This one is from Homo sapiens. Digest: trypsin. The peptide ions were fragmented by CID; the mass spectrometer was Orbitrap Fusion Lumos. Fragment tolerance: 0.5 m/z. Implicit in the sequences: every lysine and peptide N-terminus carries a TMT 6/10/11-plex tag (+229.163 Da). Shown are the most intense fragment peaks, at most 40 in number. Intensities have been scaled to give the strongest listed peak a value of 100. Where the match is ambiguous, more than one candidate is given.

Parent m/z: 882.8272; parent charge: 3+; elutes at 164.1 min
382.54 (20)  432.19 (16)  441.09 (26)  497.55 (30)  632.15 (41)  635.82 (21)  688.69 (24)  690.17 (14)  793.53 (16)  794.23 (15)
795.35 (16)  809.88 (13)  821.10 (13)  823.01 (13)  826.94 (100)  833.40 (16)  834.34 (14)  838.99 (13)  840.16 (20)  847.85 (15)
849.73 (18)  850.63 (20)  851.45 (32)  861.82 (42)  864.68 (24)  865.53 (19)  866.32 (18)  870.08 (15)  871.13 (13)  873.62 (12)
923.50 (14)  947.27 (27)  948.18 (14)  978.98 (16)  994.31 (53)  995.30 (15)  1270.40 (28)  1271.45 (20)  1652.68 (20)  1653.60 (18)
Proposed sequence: GQHETVIPGDLPLIQEVTTTLR 0.90
Modifications: only the fixed ones
Chemical formula: C114[13C]4H197N30[15N]O37
Matched intensity: 56%
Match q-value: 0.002
Taxon: Homo sapiens
Residues the ladder does not order: G1-V6, P8-D10, P12-L13, Q15-E16, V17-R22
Assignments: b_6++ (441.09), b_7++ (497.55), b_10++ (632.15), y_11++ (635.82), b_11++ (688.69), y_6+ (690.17), b_13++ (794.23), y_15++ (826.94), b_14++ (850.63), y_8+ (947.27), y_8+ 13C (948.18), b_16++ (978.98), b_7+ (994.31), b_7+ 13C (995.30), y_11+ (1270.40), y_11+ 13C (1271.45), y_15+ (1652.68), y_15+ 13C (1653.60)